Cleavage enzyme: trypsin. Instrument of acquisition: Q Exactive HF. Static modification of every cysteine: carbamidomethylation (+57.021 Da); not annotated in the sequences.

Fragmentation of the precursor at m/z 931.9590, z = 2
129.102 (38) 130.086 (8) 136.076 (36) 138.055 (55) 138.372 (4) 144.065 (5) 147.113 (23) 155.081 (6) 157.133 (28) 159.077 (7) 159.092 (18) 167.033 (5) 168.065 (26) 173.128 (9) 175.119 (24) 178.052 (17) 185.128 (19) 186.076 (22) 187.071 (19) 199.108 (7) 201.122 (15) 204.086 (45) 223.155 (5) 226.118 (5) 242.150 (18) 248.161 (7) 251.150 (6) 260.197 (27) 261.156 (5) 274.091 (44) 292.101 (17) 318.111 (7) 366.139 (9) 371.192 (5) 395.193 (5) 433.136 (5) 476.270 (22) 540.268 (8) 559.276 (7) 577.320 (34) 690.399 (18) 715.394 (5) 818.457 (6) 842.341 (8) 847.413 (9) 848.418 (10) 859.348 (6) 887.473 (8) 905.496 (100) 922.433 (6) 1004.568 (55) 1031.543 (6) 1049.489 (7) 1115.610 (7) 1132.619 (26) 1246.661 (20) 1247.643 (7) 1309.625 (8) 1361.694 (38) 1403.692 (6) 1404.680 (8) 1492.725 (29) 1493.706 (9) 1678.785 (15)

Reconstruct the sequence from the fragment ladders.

The neutral mass is 1861.903 Da for the 2+ precursor at m/z 931.9590.

The y series is read from the C-terminus and starts from water plus a proton (19.018):
y1 147.113: +128.095 = K
y2 260.197: +113.084 = L/I
y4 476.270: +216.073 = possibly D + T, or E + S (order not shown)
y5 577.320: +101.050 = T
y6 690.399: +113.079 = L/I
y7 818.457: +128.058 = Q
y8 905.496: +87.039 = S
y9 1004.568: +99.072 = V
y10 1132.619: +128.051 = Q
y11 1246.661: +114.042 = N
y12 1361.694: +115.033 = D
y13 1492.725: +131.031 = M
y(n) 1678.785: +186.060 = possibly W, or A + D, or E + G (order not shown)
Spacing between the final y ion and MH+: 184.13 = possibly A + L/I (order not shown)

b ions: N-terminus first, starting mass one proton (1.007):
b2 185.128: +184.121 = possibly A + L/I (order not shown)
b3 242.150: +57.022 = G
b4 371.192: +129.042 = E
b(n) 859.348: +488.156 = an unread stretch

These singly charged ions give only part of the sequence: [184.121]GEMDNQVSQLT[216.073]LK. Mass does not tell L from I, so L stands for either.

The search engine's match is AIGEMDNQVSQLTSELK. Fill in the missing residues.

184.121: AI, 184.121 by calculation
216.073: SE, 216.075 by calculation
Peptide mass: 1861.909 Da (calculated).

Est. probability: 0.99
Assigned peaks: 129.102: y1-H2O; 130.086: y1-NH3; 147.113: y1; 157.133: a2; 159.077: int. GE-CO; 185.128: b2; 187.071: int. GE; 242.150: b3; 260.197: y2; 318.111: int. GEM; 371.192: b4; 433.136: int. GEMD; 476.270: y4; 577.320: y5; 690.399: y6; 818.457: y7; 842.341: b8-NH3; 859.348: b8; 887.473: y8-H2O; 905.496: y8; 1004.568: y9; 1115.610: y10-NH3; 1132.619: y10; 1246.661: y11; 1361.694: y12; 1492.725: y13; 1678.785: y15